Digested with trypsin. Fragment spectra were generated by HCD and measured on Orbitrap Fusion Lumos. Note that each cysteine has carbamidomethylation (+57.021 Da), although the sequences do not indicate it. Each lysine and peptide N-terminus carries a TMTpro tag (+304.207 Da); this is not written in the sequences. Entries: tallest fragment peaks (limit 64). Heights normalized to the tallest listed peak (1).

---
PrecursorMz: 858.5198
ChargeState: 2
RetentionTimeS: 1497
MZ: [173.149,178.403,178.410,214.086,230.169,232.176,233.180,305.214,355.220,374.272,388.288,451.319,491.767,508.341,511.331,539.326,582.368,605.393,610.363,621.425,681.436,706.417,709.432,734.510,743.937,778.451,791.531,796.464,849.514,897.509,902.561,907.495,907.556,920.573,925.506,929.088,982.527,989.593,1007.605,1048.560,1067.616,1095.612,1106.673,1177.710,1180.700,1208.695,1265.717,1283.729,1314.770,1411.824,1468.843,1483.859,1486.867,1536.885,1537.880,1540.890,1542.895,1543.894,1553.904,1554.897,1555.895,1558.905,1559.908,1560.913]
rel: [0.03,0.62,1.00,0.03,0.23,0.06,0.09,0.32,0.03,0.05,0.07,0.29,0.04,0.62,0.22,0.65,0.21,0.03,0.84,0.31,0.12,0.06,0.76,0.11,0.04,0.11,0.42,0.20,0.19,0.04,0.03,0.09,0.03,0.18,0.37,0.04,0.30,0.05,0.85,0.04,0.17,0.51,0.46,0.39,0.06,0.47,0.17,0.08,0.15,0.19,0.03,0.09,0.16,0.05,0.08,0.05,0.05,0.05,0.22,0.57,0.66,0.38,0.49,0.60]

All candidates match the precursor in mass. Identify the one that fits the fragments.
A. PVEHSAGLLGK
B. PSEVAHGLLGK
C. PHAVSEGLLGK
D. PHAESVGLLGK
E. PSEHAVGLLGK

Choice C, PHAVSEGLLGK.

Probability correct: 0.99
Matched peaks: 305.214 cleaved tag, 374.272 a1, 451.319 y1, 491.767 b7^2+, 508.341 y2, 511.331 a2, 539.326 b2, 582.368 a3, 610.363 b3, 621.425 y3, 681.436 a4, 709.432 b4, 734.510 y4, 778.451 b5-H2O, 791.531 y5, 796.464 b5, 849.514 p-H2O^2+, 897.509 a6, 902.561 y6-H2O, 907.495 b6-H2O, 920.573 y6, 925.506 b6, 982.527 b7, 989.593 y7-H2O, 1007.605 y7, 1067.616 a8, 1095.612 b8, 1106.673 y8, 1177.710 y9, 1180.700 a9, 1208.695 b9, 1265.717 b10, 1314.770 y10